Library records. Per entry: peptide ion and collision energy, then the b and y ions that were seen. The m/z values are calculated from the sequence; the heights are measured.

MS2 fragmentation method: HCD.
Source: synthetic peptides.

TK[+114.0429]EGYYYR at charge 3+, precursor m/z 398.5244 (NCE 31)
175.1190 = 37 <y1>, 237.1214 = 2 <b3^2>
251.1264 = 4 <y3^2>, 338.1823 = 83 <y2>
344.1928 = 6 <b2>, 473.2354 = 4 <b3>
501.2456 = 100 <y3>, 530.2569 = 6 <b4>
664.3090 = 13 <y4>, 693.3203 = 4 <b5>
721.3304 = 29 <y5>, 850.3730 = 24 <y6>

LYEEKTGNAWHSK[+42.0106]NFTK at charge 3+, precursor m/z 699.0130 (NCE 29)
147.1128 = 30 <y1>, 248.1605 = 21 <y2>
277.1547 = 74 <b2>, 395.2289 = 8 <y3>
406.1973 = 23 <b3>, 452.2378 = 46 <y7^2>
509.2718 = 9 <y4>, 665.3148 = 10 <b11^2>
666.3282 = 25 <y11^2>, 679.3774 = 19 <y5>
708.8307 = 7 <b12^2>, 716.8521 = 81 <y12^2>
766.4094 = 64 <y6>, 780.8995 = 72 <y13^2>
845.4208 = 69 <y14^2>, 850.9050 = 29 <b14^2>
903.4683 = 67 <y7>, 909.9421 = 100 <y15^2>
924.4392 = 9 <b15^2>, 991.4738 = 27 <y16^2>
1006.4840 = 19 <b9>, 1089.5476 = 11 <y8>
1192.5634 = 8 <b10>

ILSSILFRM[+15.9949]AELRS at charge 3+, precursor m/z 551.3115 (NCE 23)
227.1754 = 18 <b2>, 314.2074 = 2 <b3>
513.2635 = 4 <y8^2>, 539.3099 = 1 <b9^2>
569.8055 = 7 <y9^2>, 626.3475 = 3 <y10^2>
669.8635 = 7 <y11^2>, 713.3796 = 100 <y12^2>
769.9216 = 14 <y13^2>

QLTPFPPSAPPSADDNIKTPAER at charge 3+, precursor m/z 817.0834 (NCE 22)
242.1499 = 40 <b2>, 343.1976 = 40 <b3>
755.8784 = 20 <y14^2>, 931.9658 = 100 <y18^2>
1054.0264 = 80 <y20^2>

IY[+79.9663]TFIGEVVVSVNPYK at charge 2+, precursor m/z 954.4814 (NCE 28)
147.1128 = 2 <y1>, 310.1761 = 3 <y2>
357.1210 = 49 <b2>, 407.2289 = 26 <y3>
458.1687 = 45 <b3>, 521.2719 = 22 <y4>
605.2371 = 52 <b4>, 620.3402 = 6 <y5>
652.3665 = 3 <y12^2>, 707.3723 = 35 <y6>
718.3212 = 13 <b5>, 775.3426 = 2 <b6>
806.4407 = 23 <y7>, 904.3852 = 3 <b7>
905.5091 = 30 <y8>, 1003.4536 = 5 <b8>
1004.5775 = 21 <y9>, 1133.6201 = 14 <y10>
1190.6416 = 100 <y11>, 1303.7256 = 27 <y12>
1450.7941 = 12 <y13>, 1551.8417 = 16 <y14>

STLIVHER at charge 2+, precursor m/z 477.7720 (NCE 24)
175.1190 = 8 <y1>, 189.0870 = 32 <b2>
270.6481 = 5 <y4^2>, 302.1711 = 36 <b3>
304.1616 = 11 <y2>, 327.1901 = 18 <y5^2>
383.7321 = 77 <y6^2>, 415.2551 = 19 <b4>
434.2560 = 17 <y7^2>, 441.2205 = 48 <y3>
514.3235 = 4 <b5>, 540.2889 = 100 <y4>
651.3824 = 3 <b6>, 653.3729 = 67 <y5>
766.4570 = 36 <y6>, 780.4250 = 2 <b7>

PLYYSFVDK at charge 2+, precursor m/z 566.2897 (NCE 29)
147.1128 = 9 <y1>, 211.1441 = 38 <b2>
262.1397 = 11 <y2>, 361.2082 = 7 <y3>
374.2074 = 10 <b3>, 508.2766 = 5 <y4>
595.3086 = 12 <y5>, 624.3028 = 1 <b5>
758.3719 = 28 <y6>, 771.3712 = 2 <b6>
921.4352 = 100 <y7>, 985.4666 = 1 <b8>
1034.5193 = 37 <y8>

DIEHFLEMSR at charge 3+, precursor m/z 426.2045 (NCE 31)
175.1190 = 23 <y1>, 197.0994 = 2 <y3^2>
229.1183 = 8 <b2>, 262.1510 = 36 <y2>
358.1609 = 3 <b3>, 393.1915 = 73 <y3>
460.2263 = 29 <y7^2>, 495.2198 = 21 <b4>
522.2341 = 82 <y4>, 524.7477 = 9 <y8^2>
635.3181 = 63 <y5>, 642.2882 = 17 <b5>
755.3723 = 5 <b6>, 782.3865 = 100 <y6>
884.4149 = 2 <b7>, 919.4454 = 3 <y7>

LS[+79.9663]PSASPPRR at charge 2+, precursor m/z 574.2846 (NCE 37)
175.1190 = 63 <y1>, 281.0897 = 2 <b2>
306.6824 = 5 <y5^2>, 342.2010 = 9 <y6^2>
385.7170 = 4 <y7^2>, 428.2728 = 5 <y3>
434.2434 = 100 <y8^2>, 612.3576 = 21 <y5>
683.3947 = 12 <y6>, 770.4268 = 25 <y7>
867.4796 = 5 <y8>

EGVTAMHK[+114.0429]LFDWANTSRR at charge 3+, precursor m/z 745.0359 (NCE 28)
175.1190 = 9 <y1>, 187.0713 = 23 <b2>
286.1397 = 10 <b3>, 387.1874 = 6 <b4>
445.7332 = 63 <y7^2>, 458.2245 = 6 <b5>
503.2467 = 5 <y8^2>, 576.7809 = 7 <y9^2>
633.3229 = 20 <y10^2>, 672.3243 = 3 <b11^2>
704.3798 = 3 <y6>, 754.3918 = 33 <y11^2>
822.9213 = 65 <y12^2>, 888.4415 = 73 <y13^2>
890.4591 = 16 <y7>, 923.9601 = 65 <y14^2>
968.4619 = 3 <b8>, 974.4839 = 100 <y15^2>
1024.0182 = 7 <y16^2>, 1029.9944 = 6 <b17^2>
1052.5289 = 4 <y17^2>, 1081.5459 = 3 <b9>
1228.6143 = 3 <b10>, 1343.6412 = 11 <b11>

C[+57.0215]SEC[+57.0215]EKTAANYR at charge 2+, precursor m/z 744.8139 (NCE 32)
175.1190 = 22 <y1>, 248.0699 = 28 <b2>
338.1823 = 11 <y2>, 377.1125 = 30 <b3>
412.2247 = 5 <y7^2>, 452.2252 = 15 <y3>
523.2623 = 23 <y4>, 537.1432 = 13 <b4>
556.7613 = 29 <y9^2>, 594.2994 = 42 <y5>
621.2826 = 17 <y10^2>, 664.7986 = 30 <y11^2>
666.1858 = 8 <b5>, 695.3471 = 100 <y6>
823.4421 = 60 <y7>, 895.3284 = 8 <b7>
952.4847 = 37 <y8>, 1112.5153 = 32 <y9>
1241.5579 = 14 <y10>, 1328.5900 = 6 <y11>